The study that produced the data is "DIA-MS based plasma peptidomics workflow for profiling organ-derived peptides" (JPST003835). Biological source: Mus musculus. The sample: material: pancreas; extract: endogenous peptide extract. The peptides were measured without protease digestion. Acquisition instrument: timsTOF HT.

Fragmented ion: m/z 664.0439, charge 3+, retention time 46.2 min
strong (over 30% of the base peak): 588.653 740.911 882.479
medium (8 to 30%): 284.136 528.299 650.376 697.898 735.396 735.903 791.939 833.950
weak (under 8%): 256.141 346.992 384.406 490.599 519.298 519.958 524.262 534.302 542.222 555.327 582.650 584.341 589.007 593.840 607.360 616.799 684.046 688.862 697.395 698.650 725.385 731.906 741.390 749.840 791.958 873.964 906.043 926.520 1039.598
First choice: LLPWSPEKINTRFLLY (very strong)
PTMs: none; Calculated mass: 1989.1088 Da; Precursor error: +0.6 ppm; Backbone bonds with an ion: 8 of 15; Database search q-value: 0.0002; Taxon: Mus musculus; Neutral mass: 1989.110 Da; Residues whose order the peaks leave open: P6-E7, N10-F13, L14-Y16
Peaks accounted for:
ion	m/z
y7	926.52
y8	1039.60
y9²⁺	584.34
y11²⁺	697.40
y12²⁺	740.91
y13²⁺	833.95
y14²⁺	882.48
y14³⁺	588.65
b13²⁺	791.94
y12-H2O²⁺	731.91
y14-NH3²⁺	873.96